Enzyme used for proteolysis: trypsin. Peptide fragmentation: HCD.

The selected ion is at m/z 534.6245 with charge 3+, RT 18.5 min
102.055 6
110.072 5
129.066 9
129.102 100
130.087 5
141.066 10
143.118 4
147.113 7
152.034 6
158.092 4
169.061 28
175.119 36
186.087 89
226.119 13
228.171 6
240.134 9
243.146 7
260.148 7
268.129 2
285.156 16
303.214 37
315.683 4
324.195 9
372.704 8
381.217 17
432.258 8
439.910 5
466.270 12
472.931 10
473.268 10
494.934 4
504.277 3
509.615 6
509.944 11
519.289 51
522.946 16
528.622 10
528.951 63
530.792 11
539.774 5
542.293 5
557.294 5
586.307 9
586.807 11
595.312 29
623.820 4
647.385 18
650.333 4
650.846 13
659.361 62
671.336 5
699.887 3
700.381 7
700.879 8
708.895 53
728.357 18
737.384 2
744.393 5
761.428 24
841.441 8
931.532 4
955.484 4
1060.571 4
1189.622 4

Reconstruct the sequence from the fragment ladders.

The neutral mass is 1600.852 Da for the 3+ precursor at m/z 534.6245.

y series | from C-terminus | start H2O + H+ (19.018):
y1 175.119: +156.101 = R
y2 303.214: +128.095 = K
y3 432.258: +129.044 = E
y4 519.289: +87.031 = S
y5 647.385: +128.096 = K
y6 761.428: +114.043 = N
y8 931.532: +170.104 = a gap, perhaps A + V, or G + L/I
y9 1060.571: +129.039 = E
y10 1189.622: +129.051 = E
Step from the final y ion to the whole peptide (MH+): 412.24 = a gap (residues unknown)

b ladder as read from the N-terminus, with a proton (1.007) as the base:
b2 186.087: +185.080 = a gap, perhaps A + N, or G + Q
b3 285.156: +99.069 = V
b5 542.293: +257.137 = a gap, perhaps E + K, or R + T
b6 671.336: +129.043 = E
b7 728.357: +57.021 = G
b8 841.441: +113.084 = L/I
b9 955.484: +114.043 = N

From b 285.156, y 1189.622 and the neutral mass: 128.09 = K

So far the sequence reads (185.080 Da)VKEEGLNKSEKR, with masses in place of the unread parts. L stands for leucine or isoleucine, which have the same mass.

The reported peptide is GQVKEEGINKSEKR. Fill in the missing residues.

- GQ: calculated 185.080, observed 185.080
The whole peptide comes to 1600.853 Da, against 1600.852 measured.

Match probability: 99%
Interpreted peaks: 102.06 immonium E, 158.09 a2, 169.06 b2-NH3, 175.12 y1, 186.09 b2, 228.17 internal VK, 243.15 internal NK, 260.15 y4^2+, 268.13 b3-NH3, 285.16 b3, 303.21 y2, 315.68 y5-NH3^2+, 324.20 y5^2+, 372.70 y6-NH3^2+, 381.22 y6^2+, 432.26 y3, 439.91 y11^3+, 466.27 y8^2+, 472.93 y12^3+, 473.27 y12^3+ isotope, 519.29 y4, 528.62 precursor-H2O^3+, 528.95 precursor-NH3^3+, 530.79 y9^2+, 542.29 b5, 586.31 y10-H2O^2+, 586.81 y10-H2O^2+ isotope, 595.31 y10^2+, 647.39 y5, 650.33 b12^2+, 650.85 y11-NH3^2+, 659.36 y11^2+, 671.34 b6, 699.89 y12-H2O^2+, 700.38 y12-NH3^2+, 700.88 y12-NH3^2+ isotope, 708.90 y12^2+, 728.36 b7, 761.43 y6, 841.44 b8, 931.53 y8, 955.48 b9, 1060.57 y9, 1189.62 y10